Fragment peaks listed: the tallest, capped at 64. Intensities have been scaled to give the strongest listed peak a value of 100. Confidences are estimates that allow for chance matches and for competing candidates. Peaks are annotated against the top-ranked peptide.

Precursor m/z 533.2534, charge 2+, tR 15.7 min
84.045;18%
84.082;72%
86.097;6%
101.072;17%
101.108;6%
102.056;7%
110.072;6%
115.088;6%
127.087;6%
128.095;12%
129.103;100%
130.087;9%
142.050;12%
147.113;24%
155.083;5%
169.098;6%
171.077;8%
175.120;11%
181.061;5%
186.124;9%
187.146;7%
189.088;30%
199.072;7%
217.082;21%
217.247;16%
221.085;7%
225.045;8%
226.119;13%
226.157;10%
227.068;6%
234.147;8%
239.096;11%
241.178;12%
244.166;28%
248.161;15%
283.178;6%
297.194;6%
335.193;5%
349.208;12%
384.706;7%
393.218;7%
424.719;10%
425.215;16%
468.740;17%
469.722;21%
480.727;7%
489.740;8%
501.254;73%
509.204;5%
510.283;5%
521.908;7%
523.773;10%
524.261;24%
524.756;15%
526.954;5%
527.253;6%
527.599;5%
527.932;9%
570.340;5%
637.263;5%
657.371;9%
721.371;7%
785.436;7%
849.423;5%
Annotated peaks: 147.113 y_1, 244.166 y_2, 721.371 y_6, 849.423 y_7, 425.215 y_7 2+, 489.740 y_8 2+, 217.082 b_2, 129.103 y_1-H2O, 130.087 y_1-NH3, 226.157 y_2-H2O, 570.340 y_5-CH4SO, 657.371 y_6-CH4SO, 393.218 y_7-CH4SO 2+, 480.727 y_8-H2O 2+, 199.072 b_2-H2O, 189.088 a_2, 501.254 precursor-CH4SO 2+, 84.045 imm(E-H2O), 84.082 imm(K-NH3), 101.072 imm(Q), 101.108 imm(K), 102.056 imm(E)
Leading candidate: SEQSSRM(ox)PK
Confidence: 99%
Competing matches: n/a
PTMs: oxidation on M7
Molecular formula: C41H72N14O17S
Precursor error: +0.2 ppm
Matched intensity: 56%
Taxon: Mus musculus
Residues the ladder does not order: S4-M7

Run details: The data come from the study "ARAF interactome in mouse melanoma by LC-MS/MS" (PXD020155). The sample was taken from Mus musculus. Experimental condition: strain: NRAS-mutated mouse melanoma cells; material: cultured melanoma cells; medium: HAM F-12 with 10% fetal bovine serum; extract: anti-ARAF immunoprecipitation, on-bead tryptic digest. Digestion enzyme: trypsin. The instrument in this experiment was Q Exactive HF-X; ions were fragmented by HCD.